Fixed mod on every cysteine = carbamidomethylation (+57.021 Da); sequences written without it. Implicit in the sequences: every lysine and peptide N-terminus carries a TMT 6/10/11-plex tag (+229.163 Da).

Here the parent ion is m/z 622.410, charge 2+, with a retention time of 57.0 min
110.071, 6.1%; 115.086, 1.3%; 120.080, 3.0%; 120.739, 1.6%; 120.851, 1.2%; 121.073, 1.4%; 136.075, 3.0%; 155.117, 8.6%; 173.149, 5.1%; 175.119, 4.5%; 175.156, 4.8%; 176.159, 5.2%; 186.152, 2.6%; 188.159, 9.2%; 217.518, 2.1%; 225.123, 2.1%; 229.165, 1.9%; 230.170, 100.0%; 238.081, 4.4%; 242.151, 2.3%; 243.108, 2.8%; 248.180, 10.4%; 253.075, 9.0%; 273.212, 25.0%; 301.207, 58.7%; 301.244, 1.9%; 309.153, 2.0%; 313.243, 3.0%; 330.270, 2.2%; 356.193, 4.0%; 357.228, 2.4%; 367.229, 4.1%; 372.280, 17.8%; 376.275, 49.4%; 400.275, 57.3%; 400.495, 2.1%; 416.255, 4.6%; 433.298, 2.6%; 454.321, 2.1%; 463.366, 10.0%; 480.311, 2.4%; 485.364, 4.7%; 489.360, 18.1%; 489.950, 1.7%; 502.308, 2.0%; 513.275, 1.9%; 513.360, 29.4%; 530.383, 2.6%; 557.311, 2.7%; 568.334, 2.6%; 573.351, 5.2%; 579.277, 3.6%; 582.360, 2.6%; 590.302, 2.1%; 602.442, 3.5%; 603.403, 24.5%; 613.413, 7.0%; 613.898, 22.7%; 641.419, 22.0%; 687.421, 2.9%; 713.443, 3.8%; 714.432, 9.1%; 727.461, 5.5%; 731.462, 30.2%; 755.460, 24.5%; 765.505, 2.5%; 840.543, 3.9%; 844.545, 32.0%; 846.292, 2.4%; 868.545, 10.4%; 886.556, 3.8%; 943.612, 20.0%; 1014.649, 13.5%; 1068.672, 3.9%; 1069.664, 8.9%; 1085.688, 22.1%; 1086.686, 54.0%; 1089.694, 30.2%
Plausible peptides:
1) AVLQNLK, secure
Modified residues: only the fixed ones
Molecular formula: C51[13C]8H104N12[15N]2O14
Share of listed intensity explained: 64%
Bonds covered: 6 of 6
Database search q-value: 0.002
Order taken from the database: none
What each peak is: 230.170 (tag ion), 242.151 (internal LQ), 243.108 (internal QN), 273.212 (a1), 301.207 (b1), 356.193 (internal LQN), 372.280 (a2), 376.275 (y1), 400.275 (b2), 485.364 (a3), 489.360 (y2), 513.360 (b3), 603.403 (y3), 613.898 (prec-NH3++), 641.419 (b4), 714.432 (y4-NH3), 727.461 (a5), 731.462 (y4), 755.460 (b5), 844.545 (y5), 868.545 (b6), 943.612 (y6)

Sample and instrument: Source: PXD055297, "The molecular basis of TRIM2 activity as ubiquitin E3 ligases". Organisms in this study: Homo sapiens and Mus musculus. Conditions of this sample: method: TMT isobaric labelling, high pH reversed-phase fractionation, nanoLC-MS/MS DDA; fraction: fraction 7. Enzymatic digestion was performed using trypsin. Fragmentation was carried out by HCD.